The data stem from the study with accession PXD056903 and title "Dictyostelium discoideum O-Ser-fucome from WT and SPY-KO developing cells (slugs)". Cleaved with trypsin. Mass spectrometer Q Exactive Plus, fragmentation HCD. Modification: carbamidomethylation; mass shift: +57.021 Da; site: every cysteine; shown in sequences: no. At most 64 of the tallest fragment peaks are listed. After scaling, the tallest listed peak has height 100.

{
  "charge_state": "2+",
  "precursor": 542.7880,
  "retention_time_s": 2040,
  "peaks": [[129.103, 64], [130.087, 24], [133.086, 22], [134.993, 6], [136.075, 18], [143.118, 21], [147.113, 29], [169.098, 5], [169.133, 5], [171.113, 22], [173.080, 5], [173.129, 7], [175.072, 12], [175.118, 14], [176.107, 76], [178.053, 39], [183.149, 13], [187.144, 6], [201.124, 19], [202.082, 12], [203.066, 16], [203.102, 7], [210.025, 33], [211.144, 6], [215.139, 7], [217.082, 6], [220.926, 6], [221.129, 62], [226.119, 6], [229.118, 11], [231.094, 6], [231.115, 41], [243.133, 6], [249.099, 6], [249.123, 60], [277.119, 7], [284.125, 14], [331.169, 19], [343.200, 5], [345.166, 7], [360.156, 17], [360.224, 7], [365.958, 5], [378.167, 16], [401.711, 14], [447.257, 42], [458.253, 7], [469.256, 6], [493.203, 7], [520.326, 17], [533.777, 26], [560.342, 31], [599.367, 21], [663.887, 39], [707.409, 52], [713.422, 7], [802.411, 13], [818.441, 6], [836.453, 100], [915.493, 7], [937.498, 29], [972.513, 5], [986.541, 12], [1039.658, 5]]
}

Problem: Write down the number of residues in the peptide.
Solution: A total of 9 residues.

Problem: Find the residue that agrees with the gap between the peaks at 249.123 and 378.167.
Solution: The gap comes to 129.044. The residue that fits is glutamate (E), residue mass 129.043.

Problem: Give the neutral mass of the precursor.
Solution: 1083.561 Da, found by subtracting 1.00728 from the m/z and multiplying the difference by 2.

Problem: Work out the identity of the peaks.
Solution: 147.113: y1 +K, 360.224: y3 +NV, 447.257: y4 +S, 560.342: y5 +L, 707.409: y6 +F, 836.453: y7 +E, 937.498: y8 +T, 469.256: y8(2+), 249.123: b2 +FT, 378.167: b3 +E, 129.103: y1-H2O, 130.087: y1-NH3, 343.200: y3-NH3, 818.441: y7-H2O, 231.115: b2-H2O, 360.156: b3-H2O, 221.129: a2, 533.777: precursor-H2O(2+), 173.129: internal-LS-CO, 201.124: internal-LS, 202.082: internal-SN, 277.119: internal-EF

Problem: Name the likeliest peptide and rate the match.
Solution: FTEFLSNVK [99%]

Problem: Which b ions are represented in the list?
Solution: b2 and b3.